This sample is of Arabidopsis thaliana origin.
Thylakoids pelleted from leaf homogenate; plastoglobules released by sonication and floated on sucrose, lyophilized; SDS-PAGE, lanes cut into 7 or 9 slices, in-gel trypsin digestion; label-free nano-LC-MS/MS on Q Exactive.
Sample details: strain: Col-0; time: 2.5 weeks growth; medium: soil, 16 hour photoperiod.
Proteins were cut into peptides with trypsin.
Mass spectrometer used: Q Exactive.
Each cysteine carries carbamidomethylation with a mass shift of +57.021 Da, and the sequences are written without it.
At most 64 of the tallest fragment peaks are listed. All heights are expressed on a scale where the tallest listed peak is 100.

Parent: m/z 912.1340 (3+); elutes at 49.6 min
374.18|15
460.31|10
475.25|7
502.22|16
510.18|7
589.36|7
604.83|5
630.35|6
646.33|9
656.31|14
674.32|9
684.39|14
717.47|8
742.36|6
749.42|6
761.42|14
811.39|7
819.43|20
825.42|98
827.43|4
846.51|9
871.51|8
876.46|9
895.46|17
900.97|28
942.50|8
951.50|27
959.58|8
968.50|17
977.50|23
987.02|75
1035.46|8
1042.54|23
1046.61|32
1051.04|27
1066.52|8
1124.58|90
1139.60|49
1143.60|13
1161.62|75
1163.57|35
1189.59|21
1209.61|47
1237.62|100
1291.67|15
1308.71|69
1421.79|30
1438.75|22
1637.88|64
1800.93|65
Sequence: IFPEFQATYSELFDSLEKELSLK
Confidence: confident
Modifications: none
Elemental formula: C128H192N26O40
Bond coverage: 15 of 22
Residues whose order the peaks leave open: I1-F2, P3-E4, S10-E11, E17-K18, L20-K23
Peaks accounted for: y4+ 460.31 | y5+ 589.36 | y7+ 846.51 | y8+ 959.58 | y9+ 1046.61 | y10+ 1161.62 | y11+ 1308.71 | y12+ 1421.79 | y14+ 1637.88 | y14++ 819.43 | y15+ 1800.93 | y15++ 900.97 | y16++ 951.50 | y17++ 987.02 | y18++ 1051.04 | y19++ 1124.58 | y21++ 1237.62 | y21+++ 825.42 | y11-NH3+ 1291.67 | y11-NH3++ 646.33 | y16-H2O++ 942.50 | y18-NH3++ 1042.54 | internal PEFQAT 674.32